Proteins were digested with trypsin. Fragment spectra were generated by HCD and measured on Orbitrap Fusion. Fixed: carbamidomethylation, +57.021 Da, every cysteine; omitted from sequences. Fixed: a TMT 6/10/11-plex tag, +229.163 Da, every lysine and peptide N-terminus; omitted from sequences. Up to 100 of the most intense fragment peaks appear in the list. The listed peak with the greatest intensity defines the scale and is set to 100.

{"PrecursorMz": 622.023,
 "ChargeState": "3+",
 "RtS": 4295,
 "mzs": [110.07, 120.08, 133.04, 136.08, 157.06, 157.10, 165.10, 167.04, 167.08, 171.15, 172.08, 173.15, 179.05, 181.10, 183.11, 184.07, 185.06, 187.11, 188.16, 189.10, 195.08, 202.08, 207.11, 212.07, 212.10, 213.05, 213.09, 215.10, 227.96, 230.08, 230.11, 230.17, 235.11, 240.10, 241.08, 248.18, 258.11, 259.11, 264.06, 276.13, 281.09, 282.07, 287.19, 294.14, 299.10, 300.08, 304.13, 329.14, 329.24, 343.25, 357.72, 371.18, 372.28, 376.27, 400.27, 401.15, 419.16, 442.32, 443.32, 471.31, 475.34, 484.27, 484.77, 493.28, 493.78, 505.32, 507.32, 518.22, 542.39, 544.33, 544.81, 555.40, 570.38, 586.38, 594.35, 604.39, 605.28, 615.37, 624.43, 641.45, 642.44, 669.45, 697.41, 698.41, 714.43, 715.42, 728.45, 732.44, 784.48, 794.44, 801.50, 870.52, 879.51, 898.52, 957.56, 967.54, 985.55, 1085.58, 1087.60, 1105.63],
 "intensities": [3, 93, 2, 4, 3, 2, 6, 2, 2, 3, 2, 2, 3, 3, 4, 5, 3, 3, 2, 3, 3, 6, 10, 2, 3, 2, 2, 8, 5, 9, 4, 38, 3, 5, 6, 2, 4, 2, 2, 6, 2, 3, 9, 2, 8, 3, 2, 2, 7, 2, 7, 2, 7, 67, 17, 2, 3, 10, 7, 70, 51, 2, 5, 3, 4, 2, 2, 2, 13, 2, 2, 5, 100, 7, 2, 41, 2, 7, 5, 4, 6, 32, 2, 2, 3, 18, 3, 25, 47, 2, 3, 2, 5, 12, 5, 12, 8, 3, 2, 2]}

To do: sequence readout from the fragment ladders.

Precursor m/z 622.023, charge 3+, neutral mass 1863.047 Da.

Stepping through the y ions from the C-terminus, beginning from water plus a proton (19.018):
y1 376.27: +357.25 = K(+229.16)
y2 475.34: +99.07 = V
y3 604.39: +129.05 = E
y4 732.44: +128.05 = Q
y5 879.51: +147.07 = F
Remaining mass between the last y ion and MH+: 984.54 = a gap, not read here

b ladder, starting at 1.007 for a proton, read from the N-terminus:
b1 287.19: +286.18 = G with the terminal +229.16
b2 400.27: +113.08 = L/I
b3 471.31: +71.04 = A
b4 570.38: +99.07 = V
b5 669.45: +99.07 = V
b6 784.48: +115.03 = D
b7 898.52: +114.04 = N
b8 985.55: +87.03 = S

Spectrum assigned to GLAVVDNSFQEVK (calc. 1863.051 Da). Note that the steps do not separate L from I.

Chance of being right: 0.99
Annotation: 570.38 b(4); 120.08 immonium F; 471.31 b(3); 376.27 y(1); 475.34 y(2); 784.48 b(6); 604.39 y(3); 230.17 intact tag; 669.45 b(5); 732.44 y(4); 715.42 y(4)-NH3; 400.27 b(2); 542.39 a(4); 898.52 b(7); 967.54 b(8)-H2O; 207.11 internal-SF-CO; 230.08 internal-DN; 287.19 b(1); 215.10 internal-VD; 985.55 b(8); 357.72 y(4)-H2O++; 586.38 y(3)-H2O; 443.32 a(3); 372.28 a(2); 202.08 internal-NS; 276.13 internal-FQ; 957.56 a(8); 879.51 y(5); 184.07 internal-NS-H2O; 240.10 internal-QE-H2O; 641.45 a(5); 258.11 internal-QE; 230.11 internal-QE-CO; 235.11 internal-SF; 187.11 internal-VD-CO; 714.43 y(4)-H2O; 329.14 internal-VDN; 870.52 a(7)